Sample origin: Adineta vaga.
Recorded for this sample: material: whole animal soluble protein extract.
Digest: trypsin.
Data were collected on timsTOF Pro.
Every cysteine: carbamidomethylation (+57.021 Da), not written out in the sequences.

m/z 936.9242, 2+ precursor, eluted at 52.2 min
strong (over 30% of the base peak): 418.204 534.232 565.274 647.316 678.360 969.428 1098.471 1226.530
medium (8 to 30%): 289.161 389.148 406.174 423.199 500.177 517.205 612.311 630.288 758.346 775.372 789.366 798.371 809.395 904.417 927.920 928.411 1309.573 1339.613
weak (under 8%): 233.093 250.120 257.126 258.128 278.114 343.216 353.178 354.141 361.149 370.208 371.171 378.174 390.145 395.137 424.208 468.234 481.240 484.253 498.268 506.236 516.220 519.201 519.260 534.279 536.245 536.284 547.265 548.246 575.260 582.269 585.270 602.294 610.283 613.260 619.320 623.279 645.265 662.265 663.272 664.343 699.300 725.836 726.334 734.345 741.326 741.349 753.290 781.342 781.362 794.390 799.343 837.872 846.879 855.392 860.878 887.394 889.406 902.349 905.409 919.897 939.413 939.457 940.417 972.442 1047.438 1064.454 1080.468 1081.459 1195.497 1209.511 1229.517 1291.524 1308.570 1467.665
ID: YNQQIQECMIFENR
Est. probability: 99%
Molecular formula: C79H121N23O26S2
Mass error: +2.3 ppm
Precursor neutral mass: 1871.834 Da
Order not shown by the fragments: N13-R14
Peak identities: {"y4": 565.274, "b5": 647.316, "b4": 534.232, "y9": 1226.530, "y5": 678.360, "y8": 1098.471, "y7": 969.428, "y3": 418.204, "prec-NH3^2": 928.411, "y6": 809.395, "b3": 406.174, "y10": 1339.613, "y2": 289.161, "y12^2": 798.371, "b4-NH3": 517.205, "b6": 775.372, "b5-NH3": 630.288, "y12-H2O^2": 789.366, "b3-NH3": 389.148, "b7": 904.417, "prec-H2O^2": 927.920, "b6-NH3": 758.346, "a5": 619.320, "int NQQI": 484.253, "b2": 278.114, "y9-NH3": 1209.511, "y13^2": 855.392, "y11": 1467.665, "int QQI": 370.208, "b7-NH3": 887.394, "b10": 1308.570, "a4": 506.236, "y11^2": 734.345, "y4-NH3": 548.246, "y4-H2O": 547.265, "int QQIQ": 498.268, "y13-NH3^2": 846.879, "b8": 1064.454, "b9": 1195.497, "a3": 378.174, "int QQ": 257.126, "b4-H2O": 516.220, "a2": 250.120, "y8-H2O": 1080.468}